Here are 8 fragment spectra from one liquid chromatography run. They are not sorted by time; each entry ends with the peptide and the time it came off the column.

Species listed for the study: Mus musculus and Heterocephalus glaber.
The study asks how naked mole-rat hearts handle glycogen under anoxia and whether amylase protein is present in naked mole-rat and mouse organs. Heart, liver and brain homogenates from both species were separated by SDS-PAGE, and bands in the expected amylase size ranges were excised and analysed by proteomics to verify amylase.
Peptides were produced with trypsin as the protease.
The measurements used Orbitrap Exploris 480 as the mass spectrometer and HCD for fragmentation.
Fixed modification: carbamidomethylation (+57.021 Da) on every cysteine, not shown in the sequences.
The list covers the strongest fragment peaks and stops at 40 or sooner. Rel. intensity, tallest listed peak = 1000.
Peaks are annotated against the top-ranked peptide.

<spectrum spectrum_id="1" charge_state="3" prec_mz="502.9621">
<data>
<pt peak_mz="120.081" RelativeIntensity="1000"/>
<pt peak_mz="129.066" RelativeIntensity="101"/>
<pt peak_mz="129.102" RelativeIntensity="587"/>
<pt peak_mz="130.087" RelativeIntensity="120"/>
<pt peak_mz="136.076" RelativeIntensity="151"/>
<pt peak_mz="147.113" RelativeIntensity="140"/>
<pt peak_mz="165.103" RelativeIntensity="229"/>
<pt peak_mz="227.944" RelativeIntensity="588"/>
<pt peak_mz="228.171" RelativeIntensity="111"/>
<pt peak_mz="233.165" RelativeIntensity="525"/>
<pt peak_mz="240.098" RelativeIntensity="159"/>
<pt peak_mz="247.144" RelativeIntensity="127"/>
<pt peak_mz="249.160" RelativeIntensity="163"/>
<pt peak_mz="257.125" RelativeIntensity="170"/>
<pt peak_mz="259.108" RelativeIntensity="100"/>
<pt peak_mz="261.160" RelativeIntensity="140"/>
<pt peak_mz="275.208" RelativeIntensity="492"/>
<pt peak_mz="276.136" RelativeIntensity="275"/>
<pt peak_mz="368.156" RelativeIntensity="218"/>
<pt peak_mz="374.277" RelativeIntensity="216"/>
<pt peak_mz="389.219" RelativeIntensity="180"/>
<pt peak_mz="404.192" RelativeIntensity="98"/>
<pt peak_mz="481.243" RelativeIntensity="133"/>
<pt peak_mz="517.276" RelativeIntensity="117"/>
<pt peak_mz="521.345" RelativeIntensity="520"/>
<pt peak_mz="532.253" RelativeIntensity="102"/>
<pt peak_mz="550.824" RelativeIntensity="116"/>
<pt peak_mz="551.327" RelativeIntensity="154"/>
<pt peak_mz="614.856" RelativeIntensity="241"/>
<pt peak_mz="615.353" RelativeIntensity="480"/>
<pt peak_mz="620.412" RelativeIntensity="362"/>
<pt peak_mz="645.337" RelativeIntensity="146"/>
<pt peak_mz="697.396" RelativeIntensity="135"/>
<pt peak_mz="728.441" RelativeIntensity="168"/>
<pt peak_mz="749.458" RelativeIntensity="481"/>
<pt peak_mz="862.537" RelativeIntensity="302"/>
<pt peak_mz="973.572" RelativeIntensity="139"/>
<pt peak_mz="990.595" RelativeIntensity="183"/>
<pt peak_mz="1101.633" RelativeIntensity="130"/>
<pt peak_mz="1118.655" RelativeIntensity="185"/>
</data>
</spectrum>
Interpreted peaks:
- 147.113: y1 +K
- 275.208: y2 +K
- 374.277: y3 +V
- 521.345: y4 +F
- 620.412: y5 +V
- 749.458: y6 +E
- 862.537: y7 +L
- 990.595: y8 +Q
- 1118.655: y9 +Q
- 697.396: y11++ +FQ
- 261.160: b2 +IF
- 389.219: b3 +Q
- 517.276: b4 +Q
- 645.337: b5 +Q
- 129.102: y1-H2O
- 130.087: y1-NH3
- 973.572: y8-NH3
- 1101.633: y9-NH3
- 550.824: y9-H2O++
- 614.856: y10-H2O++
- 615.353: y10-NH3++
- 233.165: a2
- 228.171: internal VK
- 247.144: internal VF
- 257.125: internal QQ
- 276.136: internal FQ
- 404.192: internal FQQ
- 532.253: internal FQQQ
- 120.081: F immonium
- 551.327: y9-H2O++ 13C
Sequence: IFQQQLEVFVKK (prob. 99%)
Eluted at 42.0 min

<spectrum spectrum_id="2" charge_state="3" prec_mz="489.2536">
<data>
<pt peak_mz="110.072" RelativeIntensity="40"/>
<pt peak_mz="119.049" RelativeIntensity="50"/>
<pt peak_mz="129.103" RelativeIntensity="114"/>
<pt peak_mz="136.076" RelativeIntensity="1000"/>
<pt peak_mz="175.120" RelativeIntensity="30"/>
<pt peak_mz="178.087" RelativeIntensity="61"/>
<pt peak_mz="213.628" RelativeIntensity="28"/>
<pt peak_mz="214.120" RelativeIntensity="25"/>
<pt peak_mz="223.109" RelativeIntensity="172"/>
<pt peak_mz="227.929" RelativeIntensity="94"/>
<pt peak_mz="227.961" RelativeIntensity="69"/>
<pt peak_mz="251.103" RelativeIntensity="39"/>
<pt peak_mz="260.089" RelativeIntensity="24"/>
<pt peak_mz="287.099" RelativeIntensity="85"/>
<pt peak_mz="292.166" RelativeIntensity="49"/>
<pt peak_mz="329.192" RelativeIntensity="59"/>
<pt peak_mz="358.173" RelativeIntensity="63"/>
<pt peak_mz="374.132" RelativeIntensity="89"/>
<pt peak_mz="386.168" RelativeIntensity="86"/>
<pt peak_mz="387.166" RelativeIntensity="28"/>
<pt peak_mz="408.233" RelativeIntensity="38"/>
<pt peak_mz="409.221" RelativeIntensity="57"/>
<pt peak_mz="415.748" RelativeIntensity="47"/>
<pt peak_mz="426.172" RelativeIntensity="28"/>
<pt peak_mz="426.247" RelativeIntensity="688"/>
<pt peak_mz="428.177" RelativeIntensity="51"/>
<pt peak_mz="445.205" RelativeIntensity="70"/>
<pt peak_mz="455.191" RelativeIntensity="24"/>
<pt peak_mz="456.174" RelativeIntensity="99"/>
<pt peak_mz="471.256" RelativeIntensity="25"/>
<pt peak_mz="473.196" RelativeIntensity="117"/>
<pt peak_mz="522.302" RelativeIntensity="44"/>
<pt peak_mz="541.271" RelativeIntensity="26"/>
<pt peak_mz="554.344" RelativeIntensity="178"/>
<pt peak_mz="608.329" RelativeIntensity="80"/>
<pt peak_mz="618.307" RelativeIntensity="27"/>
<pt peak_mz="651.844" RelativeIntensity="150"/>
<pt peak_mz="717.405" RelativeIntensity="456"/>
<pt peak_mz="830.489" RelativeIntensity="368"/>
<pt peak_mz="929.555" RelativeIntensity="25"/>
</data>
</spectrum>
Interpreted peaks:
- 175.120: y1 +R
- 329.192: y3 +PG
- 426.247: y4 +P
- 213.628: y4++
- 554.344: y5 +K
- 717.405: y6 +Y
- 830.489: y7 +I
- 415.748: y7++
- 929.555: y8 +V
- 522.302: y9++ +N
- 608.329: y11++ +GD
- 651.844: y12++ +S
- 251.103: b2 +YS
- 408.233: y4-H2O
- 409.221: y4-NH3
- 223.109: a2
- 214.120: internal NV
- 260.089: internal SGD
- 287.099: internal GDN
- 292.166: internal YK
- 374.132: internal SGDN
- 386.168: internal GDNV
- 136.076: Y immonium
Sequence: YSGDNVIYKPPGR (prob. 99%)
Eluted at 27.5 min

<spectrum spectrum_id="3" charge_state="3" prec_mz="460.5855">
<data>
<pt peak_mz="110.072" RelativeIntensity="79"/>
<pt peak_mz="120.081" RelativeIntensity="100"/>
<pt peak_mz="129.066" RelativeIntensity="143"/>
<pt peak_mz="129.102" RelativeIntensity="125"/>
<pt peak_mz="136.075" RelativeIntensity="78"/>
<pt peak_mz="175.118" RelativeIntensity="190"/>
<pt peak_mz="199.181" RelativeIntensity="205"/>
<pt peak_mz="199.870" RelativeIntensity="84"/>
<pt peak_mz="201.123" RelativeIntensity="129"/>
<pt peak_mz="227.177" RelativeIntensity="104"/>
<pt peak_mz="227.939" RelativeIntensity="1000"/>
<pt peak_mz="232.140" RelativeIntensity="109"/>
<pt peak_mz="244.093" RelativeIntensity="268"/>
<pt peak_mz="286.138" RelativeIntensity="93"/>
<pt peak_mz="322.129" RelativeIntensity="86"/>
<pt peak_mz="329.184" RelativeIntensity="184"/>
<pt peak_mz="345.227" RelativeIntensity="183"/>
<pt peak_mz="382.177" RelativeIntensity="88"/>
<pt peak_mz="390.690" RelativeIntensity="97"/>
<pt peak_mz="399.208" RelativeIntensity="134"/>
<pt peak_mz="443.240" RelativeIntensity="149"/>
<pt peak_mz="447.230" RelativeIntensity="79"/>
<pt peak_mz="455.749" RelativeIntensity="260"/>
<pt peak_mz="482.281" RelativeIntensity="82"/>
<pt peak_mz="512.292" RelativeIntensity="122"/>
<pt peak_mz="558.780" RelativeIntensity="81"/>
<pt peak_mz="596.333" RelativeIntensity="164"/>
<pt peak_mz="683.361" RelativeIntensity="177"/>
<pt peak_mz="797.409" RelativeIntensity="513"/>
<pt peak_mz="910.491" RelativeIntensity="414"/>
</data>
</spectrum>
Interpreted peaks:
- 175.118: y1 +R
- 232.140: y2 +G
- 345.227: y3 +I
- 482.281: y4 +H
- 596.333: y5 +N
- 683.361: y6 +S
- 797.409: y7 +N
- 399.208: y7++
- 910.491: y8 +L
- 455.749: y8++
- 512.292: y9++ +I
- 129.066: b2 +AG
- 244.093: b3 +D
- 390.690: y7-NH3++
- 447.230: y8-NH3++
- 199.181: internal II-CO
- 227.177: internal II
- 110.072: H immonium
Sequence: AGDIILNSNHIGR (prob. 99%)
Eluted at 31.9 min

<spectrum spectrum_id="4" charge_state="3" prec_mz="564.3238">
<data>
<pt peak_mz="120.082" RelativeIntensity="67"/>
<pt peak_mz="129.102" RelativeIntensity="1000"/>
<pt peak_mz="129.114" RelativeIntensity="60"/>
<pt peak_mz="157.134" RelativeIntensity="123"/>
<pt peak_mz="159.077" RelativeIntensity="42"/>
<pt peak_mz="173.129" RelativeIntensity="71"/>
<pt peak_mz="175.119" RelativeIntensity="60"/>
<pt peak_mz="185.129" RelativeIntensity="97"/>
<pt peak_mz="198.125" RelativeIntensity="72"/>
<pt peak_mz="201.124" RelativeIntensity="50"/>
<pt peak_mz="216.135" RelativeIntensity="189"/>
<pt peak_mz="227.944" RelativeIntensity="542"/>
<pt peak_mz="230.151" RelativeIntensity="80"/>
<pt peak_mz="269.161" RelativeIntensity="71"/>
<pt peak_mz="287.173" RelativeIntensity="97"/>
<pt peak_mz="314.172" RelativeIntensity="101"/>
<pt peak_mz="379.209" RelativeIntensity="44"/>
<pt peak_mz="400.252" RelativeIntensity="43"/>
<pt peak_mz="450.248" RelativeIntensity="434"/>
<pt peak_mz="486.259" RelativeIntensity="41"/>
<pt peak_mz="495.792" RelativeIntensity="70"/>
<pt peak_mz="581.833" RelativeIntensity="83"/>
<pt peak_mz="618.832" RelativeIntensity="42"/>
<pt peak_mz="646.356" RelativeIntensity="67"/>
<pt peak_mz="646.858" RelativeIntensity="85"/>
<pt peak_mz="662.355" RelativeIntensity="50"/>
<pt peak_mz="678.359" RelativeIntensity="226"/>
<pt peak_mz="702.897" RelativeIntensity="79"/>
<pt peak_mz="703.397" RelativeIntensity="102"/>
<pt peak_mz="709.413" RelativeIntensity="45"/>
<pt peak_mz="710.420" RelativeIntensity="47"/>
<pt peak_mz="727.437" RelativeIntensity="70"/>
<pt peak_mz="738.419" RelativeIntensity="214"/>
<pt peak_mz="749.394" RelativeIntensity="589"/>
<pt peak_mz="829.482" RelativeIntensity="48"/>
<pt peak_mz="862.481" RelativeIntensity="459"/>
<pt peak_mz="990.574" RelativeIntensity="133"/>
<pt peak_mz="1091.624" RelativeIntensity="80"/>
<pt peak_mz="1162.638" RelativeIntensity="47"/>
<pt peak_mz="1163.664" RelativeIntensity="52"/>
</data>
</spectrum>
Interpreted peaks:
- 175.119: y1 +R
- 379.209: y3 +GF
- 450.248: y4 +A
- 678.359: y6 +ID
- 749.394: y7 +A
- 862.481: y8 +L
- 990.574: y9 +K
- 495.792: y9++
- 1091.624: y10 +T
- 581.833: y11++ +A
- 646.356: y12++ +E
- 702.897: y13++ +L
- 738.419: y14++ +A
- 216.135: b2 +SK
- 287.173: b3 +A
- 400.252: b4 +L
- 829.482: b8
- 198.125: b2-H2O
- 269.161: b3-H2O
- 157.134: internal AL-CO
- 185.129: internal AL
- 230.151: internal TK
- 314.172: internal ALE
- 120.082: F immonium
- 129.114: R immonium
- 646.858: y12++ 13C
- 703.397: y13++ 13C
Sequence: SKALEATKLAIDAGFR (prob. 99%)
Eluted at 39.2 min

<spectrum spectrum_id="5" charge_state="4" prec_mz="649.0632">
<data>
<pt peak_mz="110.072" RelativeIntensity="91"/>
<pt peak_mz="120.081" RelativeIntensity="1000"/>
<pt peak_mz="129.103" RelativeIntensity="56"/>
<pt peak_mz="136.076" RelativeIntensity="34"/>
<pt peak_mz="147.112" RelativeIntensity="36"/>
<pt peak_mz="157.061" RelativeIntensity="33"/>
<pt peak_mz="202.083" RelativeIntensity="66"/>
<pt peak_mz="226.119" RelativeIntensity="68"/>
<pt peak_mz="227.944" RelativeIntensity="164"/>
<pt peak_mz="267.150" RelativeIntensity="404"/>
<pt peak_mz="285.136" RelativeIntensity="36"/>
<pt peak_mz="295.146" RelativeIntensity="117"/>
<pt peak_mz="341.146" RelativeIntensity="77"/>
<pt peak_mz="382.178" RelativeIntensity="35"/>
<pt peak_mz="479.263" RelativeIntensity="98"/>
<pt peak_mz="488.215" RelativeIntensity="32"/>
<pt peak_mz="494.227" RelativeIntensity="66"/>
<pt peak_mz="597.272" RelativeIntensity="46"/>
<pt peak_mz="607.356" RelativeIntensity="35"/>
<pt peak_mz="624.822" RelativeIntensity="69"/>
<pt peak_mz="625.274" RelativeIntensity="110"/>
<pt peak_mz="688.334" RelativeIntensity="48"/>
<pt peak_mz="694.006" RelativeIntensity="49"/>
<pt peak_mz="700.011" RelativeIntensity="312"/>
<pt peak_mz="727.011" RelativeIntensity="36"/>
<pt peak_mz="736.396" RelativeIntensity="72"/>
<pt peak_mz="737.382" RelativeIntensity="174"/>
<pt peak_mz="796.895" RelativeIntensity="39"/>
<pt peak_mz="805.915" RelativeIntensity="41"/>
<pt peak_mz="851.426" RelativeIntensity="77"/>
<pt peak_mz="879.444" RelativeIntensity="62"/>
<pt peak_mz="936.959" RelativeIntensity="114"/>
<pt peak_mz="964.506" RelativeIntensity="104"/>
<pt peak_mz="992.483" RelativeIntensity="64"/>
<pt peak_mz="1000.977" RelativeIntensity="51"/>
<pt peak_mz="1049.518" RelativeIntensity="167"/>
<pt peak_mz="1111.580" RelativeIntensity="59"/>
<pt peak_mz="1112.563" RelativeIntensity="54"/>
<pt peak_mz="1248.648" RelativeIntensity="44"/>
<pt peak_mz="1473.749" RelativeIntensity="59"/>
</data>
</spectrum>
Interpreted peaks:
- 147.112: y1 +K
- 479.263: y4 +GQF
- 607.356: y5 +K
- 736.396: y6 +E
- 851.426: y7 +D
- 964.506: y8 +L
- 1111.580: y9 +F
- 1248.648: y10 +H
- 624.822: y10++
- 1473.749: y12 +PQ
- 737.382: y12++
- 805.915: y13++ +H
- 879.444: y14++ +F
- 936.959: y15++ +D
- 1000.977: y16++ +Q
- 1049.518: y17++ +P
- 700.011: y17+++
- 295.146: b2 +FF
- 382.178: b3 +S
- 129.103: y1-H2O
- 796.895: y13-H2O++
- 992.483: y16-NH3++
- 267.150: a2
- 202.083: internal SN
- 226.119: internal PQ
- 285.136: internal FH
- 341.146: internal PQD
- 488.215: internal PQDF
- 625.274: internal PQDFH
- 110.072: H immonium
- 120.081: F immonium
Sequence: FFSNPQDFHPQHFLDEKGQFK (prob. 99%)
Eluted at 41.3 min

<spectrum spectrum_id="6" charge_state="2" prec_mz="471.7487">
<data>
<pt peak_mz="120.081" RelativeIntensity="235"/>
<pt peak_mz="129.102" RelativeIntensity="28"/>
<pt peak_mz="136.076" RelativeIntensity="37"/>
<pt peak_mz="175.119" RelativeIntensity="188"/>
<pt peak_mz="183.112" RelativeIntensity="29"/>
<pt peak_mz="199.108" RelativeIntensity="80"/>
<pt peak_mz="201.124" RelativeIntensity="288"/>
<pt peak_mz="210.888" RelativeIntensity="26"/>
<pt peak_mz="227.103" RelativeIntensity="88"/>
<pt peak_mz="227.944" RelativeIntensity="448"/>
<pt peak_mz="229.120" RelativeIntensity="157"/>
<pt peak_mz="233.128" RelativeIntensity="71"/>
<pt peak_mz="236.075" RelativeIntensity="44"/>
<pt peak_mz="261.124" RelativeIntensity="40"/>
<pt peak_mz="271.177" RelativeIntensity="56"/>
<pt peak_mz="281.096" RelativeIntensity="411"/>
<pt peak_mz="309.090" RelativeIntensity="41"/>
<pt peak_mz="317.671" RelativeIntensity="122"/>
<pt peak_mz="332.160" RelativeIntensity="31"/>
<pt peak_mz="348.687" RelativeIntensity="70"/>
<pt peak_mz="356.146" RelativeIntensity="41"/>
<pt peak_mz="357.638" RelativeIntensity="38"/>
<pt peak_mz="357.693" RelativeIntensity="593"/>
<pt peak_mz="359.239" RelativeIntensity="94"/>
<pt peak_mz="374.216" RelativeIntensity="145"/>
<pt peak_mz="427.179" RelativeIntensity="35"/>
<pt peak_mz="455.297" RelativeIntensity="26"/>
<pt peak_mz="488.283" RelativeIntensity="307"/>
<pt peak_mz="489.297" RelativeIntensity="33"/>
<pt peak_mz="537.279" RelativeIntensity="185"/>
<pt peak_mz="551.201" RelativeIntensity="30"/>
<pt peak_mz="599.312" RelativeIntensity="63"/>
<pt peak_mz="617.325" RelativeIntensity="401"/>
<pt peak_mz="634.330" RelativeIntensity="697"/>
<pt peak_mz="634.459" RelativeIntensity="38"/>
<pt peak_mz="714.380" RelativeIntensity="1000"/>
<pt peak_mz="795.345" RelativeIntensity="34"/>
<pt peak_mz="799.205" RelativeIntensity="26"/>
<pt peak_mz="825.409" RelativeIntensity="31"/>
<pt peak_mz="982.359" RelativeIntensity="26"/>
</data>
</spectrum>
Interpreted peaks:
- 175.119: y1 +R
- 359.239: y3 +AL
- 488.283: y4 +E
- 617.325: y5 +E
- 714.380: y6 +P
- 357.693: y6++
- 229.120: b2 +VE
- 271.177: y2-NH3
- 599.312: y5-H2O
- 348.687: y6-H2O++
- 825.409: y7-H2O
- 201.124: a2
- 199.108: internal EP-CO
- 227.103: internal EP
- 356.146: internal EPE
Sequence: VEPEEALR (prob. 99%)
Eluted at 23.7 min

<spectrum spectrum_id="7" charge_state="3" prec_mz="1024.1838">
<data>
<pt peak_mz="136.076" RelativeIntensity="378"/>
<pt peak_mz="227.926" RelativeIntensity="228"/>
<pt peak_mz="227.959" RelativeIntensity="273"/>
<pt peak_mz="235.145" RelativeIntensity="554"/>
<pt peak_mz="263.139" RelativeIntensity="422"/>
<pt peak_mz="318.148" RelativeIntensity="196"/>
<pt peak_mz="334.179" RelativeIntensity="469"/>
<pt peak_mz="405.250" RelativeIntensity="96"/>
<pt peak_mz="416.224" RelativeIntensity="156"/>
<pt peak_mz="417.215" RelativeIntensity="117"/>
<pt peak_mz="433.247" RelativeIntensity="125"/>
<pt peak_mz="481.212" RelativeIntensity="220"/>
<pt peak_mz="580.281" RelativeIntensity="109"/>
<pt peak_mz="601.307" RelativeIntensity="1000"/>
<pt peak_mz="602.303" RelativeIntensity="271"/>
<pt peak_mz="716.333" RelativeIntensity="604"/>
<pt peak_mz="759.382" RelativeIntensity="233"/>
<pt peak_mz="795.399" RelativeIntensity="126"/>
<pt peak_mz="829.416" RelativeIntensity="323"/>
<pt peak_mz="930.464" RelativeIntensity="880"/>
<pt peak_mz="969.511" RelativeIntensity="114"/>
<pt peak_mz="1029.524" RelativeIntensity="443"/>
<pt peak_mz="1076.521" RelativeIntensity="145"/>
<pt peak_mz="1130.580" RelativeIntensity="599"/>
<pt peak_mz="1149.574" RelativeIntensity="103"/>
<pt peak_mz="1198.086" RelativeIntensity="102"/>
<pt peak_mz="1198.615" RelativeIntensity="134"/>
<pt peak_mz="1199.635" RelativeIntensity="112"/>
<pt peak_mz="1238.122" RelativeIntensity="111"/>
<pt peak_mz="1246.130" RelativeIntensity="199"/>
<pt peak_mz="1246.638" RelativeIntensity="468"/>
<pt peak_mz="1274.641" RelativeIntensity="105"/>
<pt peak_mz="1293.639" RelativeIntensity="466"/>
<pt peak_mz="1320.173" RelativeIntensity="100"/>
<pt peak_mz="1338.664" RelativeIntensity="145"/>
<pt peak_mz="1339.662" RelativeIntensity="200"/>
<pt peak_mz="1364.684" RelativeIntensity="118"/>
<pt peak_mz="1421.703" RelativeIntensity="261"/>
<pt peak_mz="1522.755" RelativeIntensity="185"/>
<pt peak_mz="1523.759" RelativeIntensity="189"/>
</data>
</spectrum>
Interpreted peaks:
- 416.224: y4
- 601.307: y6 +GQ
- 716.333: y7 +D
- 829.416: y8 +L
- 930.464: y9 +T
- 1029.524: y10 +V
- 1130.580: y11 +T
- 1293.639: y12 +Y
- 1364.684: y13 +A
- 1421.703: y14 +G
- 1522.755: y15 +T
- 1246.130: y24++
- 263.139: b2 +YV
- 334.179: b3 +A
- 433.247: b4 +V
- 580.281: b5 +M(ox)
- 1338.664: b12
- 235.145: a2
- 405.250: a4
- 318.148: internal AVM(ox)
- 417.215: internal VAVM(ox)
- 136.076: Y immonium
- 1246.638: y24++ 13C
- 1339.662: b12 13C
- 1523.759: y15 13C
Sequence: YVAVM(ox)PPHIGEQPLTGAYTVTLDGQGPSR (prob. 99%)
Eluted at 44.6 min

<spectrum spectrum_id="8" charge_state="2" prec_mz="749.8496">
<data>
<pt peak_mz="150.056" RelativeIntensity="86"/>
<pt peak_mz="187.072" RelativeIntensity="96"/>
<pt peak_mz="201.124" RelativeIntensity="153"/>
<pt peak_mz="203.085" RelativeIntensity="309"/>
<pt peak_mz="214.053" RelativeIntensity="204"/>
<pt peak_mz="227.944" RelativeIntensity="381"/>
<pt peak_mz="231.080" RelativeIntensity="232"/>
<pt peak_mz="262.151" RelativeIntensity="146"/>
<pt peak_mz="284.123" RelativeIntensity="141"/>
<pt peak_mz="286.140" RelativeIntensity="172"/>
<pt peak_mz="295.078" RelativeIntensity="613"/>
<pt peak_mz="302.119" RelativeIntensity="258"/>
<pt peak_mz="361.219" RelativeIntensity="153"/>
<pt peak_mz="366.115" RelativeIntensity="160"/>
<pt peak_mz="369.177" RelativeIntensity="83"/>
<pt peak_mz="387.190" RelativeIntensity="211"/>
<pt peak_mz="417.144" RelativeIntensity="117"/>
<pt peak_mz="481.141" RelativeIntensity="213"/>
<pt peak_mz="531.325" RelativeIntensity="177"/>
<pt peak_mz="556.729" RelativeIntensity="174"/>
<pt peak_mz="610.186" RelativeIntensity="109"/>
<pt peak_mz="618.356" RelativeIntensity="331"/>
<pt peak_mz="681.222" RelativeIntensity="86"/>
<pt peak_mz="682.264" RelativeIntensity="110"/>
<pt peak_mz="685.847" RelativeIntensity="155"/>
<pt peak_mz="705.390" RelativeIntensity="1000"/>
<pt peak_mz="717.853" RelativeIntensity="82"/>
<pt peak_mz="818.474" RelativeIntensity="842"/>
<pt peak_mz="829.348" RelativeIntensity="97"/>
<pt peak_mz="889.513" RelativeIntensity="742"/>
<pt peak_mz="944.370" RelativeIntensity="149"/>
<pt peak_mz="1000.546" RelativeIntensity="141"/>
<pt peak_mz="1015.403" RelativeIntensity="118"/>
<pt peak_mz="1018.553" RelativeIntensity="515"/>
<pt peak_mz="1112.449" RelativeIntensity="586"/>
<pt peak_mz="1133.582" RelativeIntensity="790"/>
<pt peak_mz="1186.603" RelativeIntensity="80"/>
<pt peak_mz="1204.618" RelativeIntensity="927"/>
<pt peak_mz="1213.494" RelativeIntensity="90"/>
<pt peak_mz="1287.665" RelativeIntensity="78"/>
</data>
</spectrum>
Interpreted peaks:
- 262.151: y2 +SR
- 361.219: y3 +V
- 531.325: y5 +GL
- 618.356: y6 +S
- 705.390: y7 +S
- 818.474: y8 +L
- 889.513: y9 +A
- 1018.553: y10 +E
- 1133.582: y11 +D
- 1204.618: y12 +A
- 295.078: b2 +M(ox)M(ox)
- 366.115: b3 +A
- 481.141: b4 +D
- 610.186: b5 +E
- 681.222: b6 +A
- 1000.546: y10-H2O
- 1186.603: y12-H2O
- 231.080: b2-CH4SO
- 302.119: b3-CH4SO
- 417.144: b4-CH4SO
- 717.853: parent-CH4SO++
- 187.072: internal AD
- 201.124: internal LS
Sequence: M(ox)M(ox)ADEALSSGLVSR (prob. 99%)
Eluted at 33.2 min